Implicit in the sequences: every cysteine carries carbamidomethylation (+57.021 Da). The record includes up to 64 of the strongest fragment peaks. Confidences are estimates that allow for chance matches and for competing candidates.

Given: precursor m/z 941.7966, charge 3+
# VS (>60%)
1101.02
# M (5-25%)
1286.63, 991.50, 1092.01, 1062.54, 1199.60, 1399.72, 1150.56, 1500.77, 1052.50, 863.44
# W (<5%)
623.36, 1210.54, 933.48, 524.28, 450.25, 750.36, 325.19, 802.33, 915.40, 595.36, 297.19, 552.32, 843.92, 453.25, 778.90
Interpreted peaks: {"y3+ +FQR": 450.25, "y6+ +QGD": 750.36, "y7+ +L": 863.44, "y9+ +GA": 991.50, "y10+ +A": 1062.54, "y11+ +H": 1199.60, "y12+ +S": 1286.63, "y13+ +I": 1399.72, "y14+ +T": 1500.77, "y16++ +GE": 843.92, "y21++": 1052.50, "y22++ +P": 1101.02, "y23++ +V": 1150.56, "b4+": 325.19, "b6+ +AQ": 524.28, "b7+ +V": 623.36, "y22-H2O++": 1092.01, "a4+": 297.19, "a7+": 595.36, "internal-PGVAQ": 453.25, "internal-PGVAQV": 552.32}
Suggested sequence: APGVAQVPGSGSEGETISHAGALQGDFQR
How sure: firm, 99%
PTMs: none
Formula: C119H187N37O43
Calculated monoisotopic mass: 2822.3583 Da
Backbone bonds with an ion: 14 of 28
Precursor neutral mass: 2822.368 Da
Order taken from the database: A1-V4, A5-Q6, G9-E13, G14-E15, G21-A22, Q24-D26, F27-R29

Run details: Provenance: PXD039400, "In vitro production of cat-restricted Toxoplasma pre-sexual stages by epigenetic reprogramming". The study covers Homo sapiens and Toxoplasma gondii RH. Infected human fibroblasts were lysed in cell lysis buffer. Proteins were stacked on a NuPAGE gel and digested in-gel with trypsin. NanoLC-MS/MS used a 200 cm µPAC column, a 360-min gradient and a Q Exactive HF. The sample: strain: RH AP2XII-1 mAID / AP2XI-2 mAID; material: infected human foreskin fibroblast cells; genotype: AP2XII-1 and AP2XI-2 conditional double knockdown (auxin-inducible degron); treatment: indole-3-acetic acid (AP2 depletion); time: 48 h; medium: DMEM with 10% fetal bovine serum. Protein digestion was performed with trypsin. For these measurements the instrument was Q Exactive HF.